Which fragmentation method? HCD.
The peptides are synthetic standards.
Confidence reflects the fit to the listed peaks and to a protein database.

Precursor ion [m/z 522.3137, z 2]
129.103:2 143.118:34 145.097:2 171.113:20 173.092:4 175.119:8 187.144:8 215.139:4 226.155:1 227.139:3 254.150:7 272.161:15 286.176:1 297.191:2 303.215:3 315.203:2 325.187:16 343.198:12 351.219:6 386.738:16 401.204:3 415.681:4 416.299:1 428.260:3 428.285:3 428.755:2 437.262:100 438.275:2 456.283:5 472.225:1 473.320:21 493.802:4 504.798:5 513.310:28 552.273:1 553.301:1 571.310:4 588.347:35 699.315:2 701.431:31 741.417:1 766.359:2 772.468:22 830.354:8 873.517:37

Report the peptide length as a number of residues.
Residue count: 10.

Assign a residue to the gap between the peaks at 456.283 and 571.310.
Here the gap is 115.027, a match for aspartate (D) with its residue mass of 115.027.

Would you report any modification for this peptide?
The answer is no.

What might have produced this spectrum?
GITALDGLKR
ID confidence: 0.99

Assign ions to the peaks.
143.12: a2, 145.10: int(TA-28), 171.11: b2, 173.09: int(TA), 175.12: y1, 187.14: int(IT-28), 215.14: int(IT), 254.15: b3-18, 272.16: b3, 286.18: int(ITA), 303.22: y2, 315.20: a4, 325.19: b4-18, 343.20: b4, 351.22: y6^2, 386.74: y7^2, 401.20: int(TALD), 416.30: y3, 428.26: y8-18^2, 428.29: a5, 437.26: y8^2, 438.28: b5-18, 456.28: b5, 473.32: y4, 493.80: y9^2, 513.31: parent-18^2, 553.30: b6-18, 571.31: b6, 588.35: y5, 701.43: y6, 741.42: b8, 772.47: y7, 873.52: y8

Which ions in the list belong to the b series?
b2, b3, b4, b5, b6 and b8.

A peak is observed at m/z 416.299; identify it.
m/z 416.299 = y3; the last 3 residues (LKR), charge 1+.